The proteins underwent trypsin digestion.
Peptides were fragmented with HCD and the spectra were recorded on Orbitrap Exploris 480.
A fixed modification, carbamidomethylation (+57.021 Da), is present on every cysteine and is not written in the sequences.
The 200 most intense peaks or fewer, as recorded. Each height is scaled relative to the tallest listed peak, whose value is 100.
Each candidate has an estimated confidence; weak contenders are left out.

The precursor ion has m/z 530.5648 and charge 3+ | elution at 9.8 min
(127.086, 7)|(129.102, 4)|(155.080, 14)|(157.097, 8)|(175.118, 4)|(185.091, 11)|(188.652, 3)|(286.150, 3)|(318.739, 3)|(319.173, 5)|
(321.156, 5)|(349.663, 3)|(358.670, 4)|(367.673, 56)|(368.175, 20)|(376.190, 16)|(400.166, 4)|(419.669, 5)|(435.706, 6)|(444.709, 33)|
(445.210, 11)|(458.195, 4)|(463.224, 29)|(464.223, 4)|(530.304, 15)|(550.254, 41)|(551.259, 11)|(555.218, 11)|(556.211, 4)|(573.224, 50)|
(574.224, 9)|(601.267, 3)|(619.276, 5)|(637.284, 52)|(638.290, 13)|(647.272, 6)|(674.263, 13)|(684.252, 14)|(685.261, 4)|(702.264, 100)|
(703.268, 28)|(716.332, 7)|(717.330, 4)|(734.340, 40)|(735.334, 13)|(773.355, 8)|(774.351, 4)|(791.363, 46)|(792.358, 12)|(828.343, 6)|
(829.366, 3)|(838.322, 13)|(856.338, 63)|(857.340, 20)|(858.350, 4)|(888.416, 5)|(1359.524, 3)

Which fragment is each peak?
175.12 -> y1+, 319.17 -> y3+, 376.19 -> y4+, 463.22 -> y5+, 550.25 -> y6+, 637.28 -> y7+, 734.34 -> y8+, 367.67 -> y8++, 791.36 -> y9+, 888.42 -> y10+, 444.71 -> y10++, 286.15 -> b2+, 458.20 -> b4+, 573.22 -> b5+, 702.26 -> b6+, 400.17 -> b7++, 856.34 -> b8+, 619.28 -> y7-H2O+, 716.33 -> y8-H2O+, 358.67 -> y8-H2O++, 773.36 -> y9-H2O+, 435.71 -> y10-H2O++, 555.22 -> b5-H2O+, 684.25 -> b6-H2O+, 838.32 -> b8-H2O+, 419.67 -> b8-H2O++, 828.34 -> a8+, 127.09 -> internal-PG-CO, 155.08 -> internal-PG, 157.10 -> internal-PS-CO, 185.09 -> internal-PS, 368.18 -> y8++ M+1, 445.21 -> y10++ M+1, 464.22 -> y5+ M+1, 551.26 -> y6+ M+1, 574.22 -> b5+ M+1, 638.29 -> y7+ M+1, 685.26 -> b6-H2O+ M+1, 703.27 -> b6+ M+1, 717.33 -> y8-H2O+ M+1, 857.34 -> b8+ M+1, 858.35 -> b8+ M+2

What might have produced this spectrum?
ERGDDEPGPSSSGSGR (99%)

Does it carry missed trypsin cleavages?
Total missed: 1 (after R2).

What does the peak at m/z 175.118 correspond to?
m/z 175.118 is labelled y1+, which refers to the last residue (R), charge 1+.

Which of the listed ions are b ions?
b2, b4, b5, b6, b7 and b8.

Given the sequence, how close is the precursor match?
A theoretical m/z of 530.5644 puts the error at +0.8 ppm.